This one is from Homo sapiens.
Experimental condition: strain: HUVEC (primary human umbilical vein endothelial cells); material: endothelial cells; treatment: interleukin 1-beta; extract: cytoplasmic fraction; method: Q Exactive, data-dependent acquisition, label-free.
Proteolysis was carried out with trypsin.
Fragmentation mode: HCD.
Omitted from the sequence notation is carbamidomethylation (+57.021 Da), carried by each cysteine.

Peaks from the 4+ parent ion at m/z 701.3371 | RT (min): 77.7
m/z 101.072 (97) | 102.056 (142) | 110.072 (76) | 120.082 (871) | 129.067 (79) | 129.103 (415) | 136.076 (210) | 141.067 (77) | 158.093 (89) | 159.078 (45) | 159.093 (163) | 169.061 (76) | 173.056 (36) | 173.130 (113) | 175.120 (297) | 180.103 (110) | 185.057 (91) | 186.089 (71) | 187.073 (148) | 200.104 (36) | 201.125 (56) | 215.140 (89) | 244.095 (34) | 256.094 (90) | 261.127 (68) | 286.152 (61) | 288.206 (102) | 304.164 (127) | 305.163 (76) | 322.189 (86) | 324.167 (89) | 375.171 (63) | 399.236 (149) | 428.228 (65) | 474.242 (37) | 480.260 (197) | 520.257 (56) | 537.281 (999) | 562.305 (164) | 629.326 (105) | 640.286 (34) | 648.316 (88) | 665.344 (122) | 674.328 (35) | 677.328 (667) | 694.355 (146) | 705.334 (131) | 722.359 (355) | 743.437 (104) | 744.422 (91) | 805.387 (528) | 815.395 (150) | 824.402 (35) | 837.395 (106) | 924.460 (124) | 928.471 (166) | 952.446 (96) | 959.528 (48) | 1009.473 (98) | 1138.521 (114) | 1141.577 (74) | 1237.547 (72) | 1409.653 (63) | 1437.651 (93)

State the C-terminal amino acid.
The residue is arginine (R).

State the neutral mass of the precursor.
Using (m/z − 1.00728) × 4, the mass is 2801.319 Da.

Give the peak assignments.
y1 +R at 175.120; y2 +F at 322.189; y4 +GT at 480.260; y5 +G at 537.281; y6 +Q at 665.344; y7 +G at 722.359; y8 +D at 837.395; y14 at 1237.547; b2 +RE at 286.152; b3 +I at 399.236; b4 +Y at 562.305; b5 +D at 677.328; b6 +Q at 805.387; b7 +F at 952.446; b8 +G at 1009.473; b9 +E at 1138.521; b12 +EGL at 1437.651; y1-NH3 at 158.093; y2-NH3 at 305.163; y5-NH3 at 520.257; y6-NH3 at 648.316; y6-H2O++ at 324.167; y7-NH3 at 705.334; y15-H2O++ at 674.328; y18-NH3++ at 824.402; a7 at 924.460; int(GA) at 129.067; int(GT-H2O) at 141.067; int(GT) at 159.078; int(GE-H2O) at 169.061; int(DG) at 173.056; int(GQ) at 186.089; int(GE) at 187.073; int(DQ) at 244.095; imm. Q at 101.072; imm. E at 102.056; imm. F at 120.082; imm. Y at 136.076

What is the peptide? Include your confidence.
REIYDQFGEEGLKGGAGGTDGQGGTFR - 99%

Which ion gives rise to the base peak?
The peak at m/z 537.281 is y5: the last 5 residues (GGTFR), charge 1+.